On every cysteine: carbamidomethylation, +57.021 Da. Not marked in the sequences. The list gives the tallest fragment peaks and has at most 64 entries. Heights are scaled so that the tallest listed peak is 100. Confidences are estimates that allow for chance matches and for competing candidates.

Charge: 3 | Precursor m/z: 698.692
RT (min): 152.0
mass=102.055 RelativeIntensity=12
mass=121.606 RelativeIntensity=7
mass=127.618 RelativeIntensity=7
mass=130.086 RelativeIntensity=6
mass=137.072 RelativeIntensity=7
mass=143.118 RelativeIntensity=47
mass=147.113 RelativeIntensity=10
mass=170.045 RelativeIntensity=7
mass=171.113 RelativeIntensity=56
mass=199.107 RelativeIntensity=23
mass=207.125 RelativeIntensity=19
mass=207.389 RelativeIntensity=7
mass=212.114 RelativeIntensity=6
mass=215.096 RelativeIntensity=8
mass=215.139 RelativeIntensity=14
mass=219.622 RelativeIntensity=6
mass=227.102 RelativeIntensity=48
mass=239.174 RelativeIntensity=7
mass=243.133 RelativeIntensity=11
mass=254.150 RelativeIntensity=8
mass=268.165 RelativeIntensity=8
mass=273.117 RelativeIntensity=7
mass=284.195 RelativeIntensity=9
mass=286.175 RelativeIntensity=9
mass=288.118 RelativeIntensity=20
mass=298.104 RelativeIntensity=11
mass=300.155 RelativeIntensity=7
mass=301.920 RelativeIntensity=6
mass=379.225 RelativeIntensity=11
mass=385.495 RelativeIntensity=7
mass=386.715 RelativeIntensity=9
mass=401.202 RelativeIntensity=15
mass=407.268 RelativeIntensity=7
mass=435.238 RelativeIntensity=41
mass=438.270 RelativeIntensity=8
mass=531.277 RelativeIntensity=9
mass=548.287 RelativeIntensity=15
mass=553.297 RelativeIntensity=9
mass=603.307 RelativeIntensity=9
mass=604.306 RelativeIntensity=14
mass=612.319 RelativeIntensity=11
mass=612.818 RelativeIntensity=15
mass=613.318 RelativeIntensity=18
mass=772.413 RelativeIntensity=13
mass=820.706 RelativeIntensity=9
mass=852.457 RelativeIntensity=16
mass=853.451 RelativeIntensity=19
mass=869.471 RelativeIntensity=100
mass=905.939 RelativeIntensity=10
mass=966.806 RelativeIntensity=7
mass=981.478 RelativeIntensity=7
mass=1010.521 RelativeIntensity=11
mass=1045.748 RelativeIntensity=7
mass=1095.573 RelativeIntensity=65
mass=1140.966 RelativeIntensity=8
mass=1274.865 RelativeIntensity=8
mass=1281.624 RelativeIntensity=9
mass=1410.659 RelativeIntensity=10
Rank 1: VALTADLEGEPEPPMHLFK
Posterior probability: 99%
Modified residues: none; Explained intensity: 74%; Bond coverage: 10 of 18; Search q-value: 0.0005; Source protein: Ferredoxin--NADP reductase, chloroplastic (LOC112286667, A9SX66); Residues whose order the peaks leave open: V1-A2, T4-L7, P11-E12, P14-H16, L17-F18
Peak annotations: 102.055 is E immonium | 130.086 is y1-NH3 | 143.118 is a2 | 147.113 is y1 | 171.113 is b2 | 199.107 is int EP-CO | 215.139 is int LT | 227.102 is int EP | 243.133 is int LE | 268.165 is int ALT-H2O | 284.195 is b3 | 286.175 is int ALT | 288.118 is int TAD | 300.155 is int ADL | 386.715 is y6++ | 401.202 is int LTAD | 407.268 is y3 | 435.238 is y7++ | 438.270 is b5-H2O | 548.287 is y9++ | 553.297 is b6-H2O | 604.306 is y10-NH3++ | 612.818 is y10++ | 613.318 is y10++ isotope | 772.413 is y6 | 852.457 is b9-H2O | 869.471 is y7 | 905.939 is y16++ | 981.478 is b10-H2O | 1095.573 is y9 | 1281.624 is y11 | 1410.659 is y12

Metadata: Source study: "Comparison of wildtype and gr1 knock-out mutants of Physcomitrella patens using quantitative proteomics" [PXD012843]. Sample origin: Physcomitrium patens. The study asks how loss of the plastid/mitochondrial glutathione reductase GR1 affects the moss proteome and redox balance. Wild-type background (redox sensor line) and gr1 knockout protonema were metabolically labelled with 15N and mixed, under low light or after 1 h of high light, with one label swap per light condition. Recorded for this sample: material: protonema; treatment: low light; mixed genotypes: wild type background (plastid roGFP2 sensor line) and gr1 knockout. Peptides were generated by digestion with trypsin. Setup: Q Exactive, HCD.